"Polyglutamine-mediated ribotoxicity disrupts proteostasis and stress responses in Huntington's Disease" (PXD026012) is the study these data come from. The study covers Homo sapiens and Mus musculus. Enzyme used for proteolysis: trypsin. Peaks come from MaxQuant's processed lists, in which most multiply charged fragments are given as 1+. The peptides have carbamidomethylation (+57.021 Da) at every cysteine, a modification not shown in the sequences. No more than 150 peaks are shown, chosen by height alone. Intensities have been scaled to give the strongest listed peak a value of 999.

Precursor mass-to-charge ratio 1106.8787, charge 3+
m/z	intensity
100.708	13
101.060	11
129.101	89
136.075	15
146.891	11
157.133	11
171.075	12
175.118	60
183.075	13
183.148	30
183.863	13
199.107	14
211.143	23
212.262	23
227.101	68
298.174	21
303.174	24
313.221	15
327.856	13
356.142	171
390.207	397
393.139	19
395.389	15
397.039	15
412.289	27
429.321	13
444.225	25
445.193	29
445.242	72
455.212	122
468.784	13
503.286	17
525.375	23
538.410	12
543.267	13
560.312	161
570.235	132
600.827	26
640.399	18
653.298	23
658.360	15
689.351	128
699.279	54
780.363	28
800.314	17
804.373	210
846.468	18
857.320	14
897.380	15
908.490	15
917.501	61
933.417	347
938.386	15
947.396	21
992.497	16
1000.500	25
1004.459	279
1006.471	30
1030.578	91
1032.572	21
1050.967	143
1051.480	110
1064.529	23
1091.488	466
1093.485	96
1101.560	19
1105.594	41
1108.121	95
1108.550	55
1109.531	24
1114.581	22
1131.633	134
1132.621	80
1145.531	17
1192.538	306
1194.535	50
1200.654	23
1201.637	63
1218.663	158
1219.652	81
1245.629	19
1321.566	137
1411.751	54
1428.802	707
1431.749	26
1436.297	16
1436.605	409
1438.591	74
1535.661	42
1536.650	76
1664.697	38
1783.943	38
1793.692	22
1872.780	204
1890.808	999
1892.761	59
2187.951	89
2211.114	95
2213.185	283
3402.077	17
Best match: ALKVLDNYLTSPLPEEVDETSAEDEGISQR
Confidence: 0.99
PTMs: none
Formula: C142H228N36O55
Theoretical neutral mass: 3317.6151 Da
Mass error: -0.2 ppm
Backbone bonds with an ion: 26 of 29
Protein: Chloride intracellular channel protein 1 (Clic1, Q9Z1Q5)
Residues: 136-165
Taxon: Mus musculus
Annotation: 136.08 is imm Y; 157.13 is a2; 175.12 is y1; 183.15 is internal PL-CO; 199.11 is internal PE-CO; 211.14 is internal PL; 227.10 is internal PE; 298.17 is internal SPL; 303.17 is y2; 313.22 is b3; 356.14 is internal PEE; 390.21 is y3; 393.14 is internal DNY; 412.29 is b4; 445.19 is internal VDET; 455.21 is internal PEEV; 503.29 is y4; 525.38 is b5; 560.31 is y5; 570.24 is internal PEEVD; 600.83 is b11-H2O 2+; 640.40 is b6; 658.36 is b12 2+; 689.35 is y6; 699.28 is internal PEEVDE; 804.37 is y7; 897.38 is y16 2+; 917.50 is b8; 933.42 is y8; 1004.46 is y9; 1030.58 is b9; 1050.97 is y19 2+; 1091.49 is y10; 1131.63 is b10; 1192.54 is y11; 1200.65 is b11-H2O; 1201.64 is b11-NH3; 1218.66 is b11; 1321.57 is y12; 1411.75 is b13-NH3; 1428.80 is b13; 1436.61 is y13; 1535.66 is y14; 1664.70 is y15; 1783.94 is b16; 1872.78 is y17-H2O; 1890.81 is y17; 2187.95 is y20; 2211.11 is b20-NH3